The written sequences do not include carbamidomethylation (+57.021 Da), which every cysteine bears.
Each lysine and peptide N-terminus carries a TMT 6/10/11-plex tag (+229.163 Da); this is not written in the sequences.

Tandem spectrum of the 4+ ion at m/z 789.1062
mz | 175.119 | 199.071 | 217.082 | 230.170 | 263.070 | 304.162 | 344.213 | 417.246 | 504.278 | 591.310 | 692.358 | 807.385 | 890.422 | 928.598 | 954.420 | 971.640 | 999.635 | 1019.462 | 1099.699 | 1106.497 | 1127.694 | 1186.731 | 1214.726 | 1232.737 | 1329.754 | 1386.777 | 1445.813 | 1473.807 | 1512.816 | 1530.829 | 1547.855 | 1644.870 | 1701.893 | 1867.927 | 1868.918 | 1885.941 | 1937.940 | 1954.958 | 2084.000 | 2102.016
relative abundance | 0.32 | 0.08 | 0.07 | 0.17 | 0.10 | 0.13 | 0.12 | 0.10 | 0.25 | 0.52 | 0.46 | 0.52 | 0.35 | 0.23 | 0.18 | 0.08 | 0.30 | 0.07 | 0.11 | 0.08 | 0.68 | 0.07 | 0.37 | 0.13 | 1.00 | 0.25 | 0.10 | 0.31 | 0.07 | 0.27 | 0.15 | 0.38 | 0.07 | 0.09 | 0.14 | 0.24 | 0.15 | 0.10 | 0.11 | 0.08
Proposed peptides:
- NINKAQSN[Deamidated]GS[Phospho]GNGSDSEM[Oxidation]DTSSLER [0.90]
Monoisotopic mass: 3152.3971 Da; Precursor error: -0.4 ppm; Intensity explained: 78%; Bond coverage: 15 of 24; Protein: Rho GTPase-activating protein 35 (ARHGAP35, Q9NRY4); Taxon: Homo sapiens; Precursor neutral mass: 3152.396 Da; Order taken from the database: I2-K4, S10-E17
Fragment annotation:
  175.119 y1
  304.162 y2
  417.246 y3
  504.278 y4
  591.310 y5
  692.358 y6
  807.385 y7
  954.420 y8
  344.213 b1
  928.598 b4
  999.635 b5
  1127.694 b6
  1214.726 b7
  1329.754 b8
  1386.777 b9
  890.422 y8-CH4SO
  1019.462 y9-CH4SO
  1106.497 y10-CH4SO
  1512.816 b11-H3PO4
  1885.941 b15-H3PO4
  2102.016 b17-H3PO4
  971.640 a5
  1099.699 a6
  1186.731 a7
  199.071 internal-SE-H2O
  217.082 internal-SE
  263.070 internal-M[Oxidation]D
  230.170 cleaved tag

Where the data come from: The sample analysed here came from Homo sapiens. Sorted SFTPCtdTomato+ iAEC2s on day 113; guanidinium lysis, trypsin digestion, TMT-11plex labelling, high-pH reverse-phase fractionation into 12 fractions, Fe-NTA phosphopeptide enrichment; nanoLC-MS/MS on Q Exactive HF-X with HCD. Sample conditions: strain: SPC2 induced pluripotent stem cell line; material: iPSC-derived alveolar epithelial type 2 cells; time: day 113 of differentiation; medium: CK+DCI medium, 3D Matrigel alveolospheres. Digest: trypsin. Instrument = Q Exactive HF-X. Processing: isotope clusters collapsed and converted to charge 1; other peaks left as measured.